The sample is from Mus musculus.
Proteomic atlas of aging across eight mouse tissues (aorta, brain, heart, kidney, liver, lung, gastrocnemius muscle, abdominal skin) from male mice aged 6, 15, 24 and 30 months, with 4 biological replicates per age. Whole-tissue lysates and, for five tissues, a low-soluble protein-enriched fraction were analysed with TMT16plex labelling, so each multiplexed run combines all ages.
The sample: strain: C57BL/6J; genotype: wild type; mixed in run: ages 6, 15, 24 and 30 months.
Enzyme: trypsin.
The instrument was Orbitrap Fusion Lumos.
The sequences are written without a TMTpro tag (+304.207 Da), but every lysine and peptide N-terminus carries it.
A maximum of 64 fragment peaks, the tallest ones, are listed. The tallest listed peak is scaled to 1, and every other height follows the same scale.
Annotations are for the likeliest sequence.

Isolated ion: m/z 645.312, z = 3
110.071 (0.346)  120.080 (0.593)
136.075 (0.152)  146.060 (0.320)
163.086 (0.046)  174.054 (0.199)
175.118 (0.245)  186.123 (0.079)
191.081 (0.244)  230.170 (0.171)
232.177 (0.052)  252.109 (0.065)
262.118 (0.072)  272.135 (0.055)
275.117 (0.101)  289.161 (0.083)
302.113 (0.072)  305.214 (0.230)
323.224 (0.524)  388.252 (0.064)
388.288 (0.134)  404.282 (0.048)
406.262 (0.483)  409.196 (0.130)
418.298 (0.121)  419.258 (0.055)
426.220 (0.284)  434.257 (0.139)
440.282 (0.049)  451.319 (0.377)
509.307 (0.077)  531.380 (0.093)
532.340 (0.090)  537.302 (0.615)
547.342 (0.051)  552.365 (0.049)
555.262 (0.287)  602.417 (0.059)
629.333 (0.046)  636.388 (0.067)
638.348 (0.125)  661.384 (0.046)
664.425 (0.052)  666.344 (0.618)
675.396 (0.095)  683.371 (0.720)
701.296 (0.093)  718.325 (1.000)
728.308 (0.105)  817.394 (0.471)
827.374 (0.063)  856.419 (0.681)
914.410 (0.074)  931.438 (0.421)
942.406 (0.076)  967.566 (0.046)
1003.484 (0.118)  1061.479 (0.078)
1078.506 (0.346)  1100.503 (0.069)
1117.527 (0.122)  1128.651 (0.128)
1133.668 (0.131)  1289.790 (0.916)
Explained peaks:
- 718.325: y5
- 856.419: b4
- 666.344: b3
- 537.302: b2
- 120.080: F immonium
- 406.262: b1
- 817.394: y6
- 931.438: y7
- 1078.506: y8
- 110.071: H immonium
- 555.262: y4
- 426.220: y3
- 175.118: y1
- 305.214: whole tag
- 136.075: Y immonium
- 409.196: y6²⁺
- 638.348: a3
- 1117.527: b6
- 1003.484: b5
- 701.296: y5-NH3
- 289.161: y2
- 1061.479: y8-NH3
- 509.307: a2
- 914.410: y7-NH3
- 262.118: int. FN
- 1100.503: b6-NH3
- 252.109: int. HN
- 272.135: y2-NH3
Call: TMEW[Trp->Kynurenin]FNVYEHNR
Estimated confidence: fairly confident
Formula: C80[13C]7H125N21[15N]2O25S | Calculated mass: 1932.9113 Da | Intensity explained: 59% | Species: Mus musculus | Precursor neutral mass: 1932.914 Da | Residues the ladder does not order: none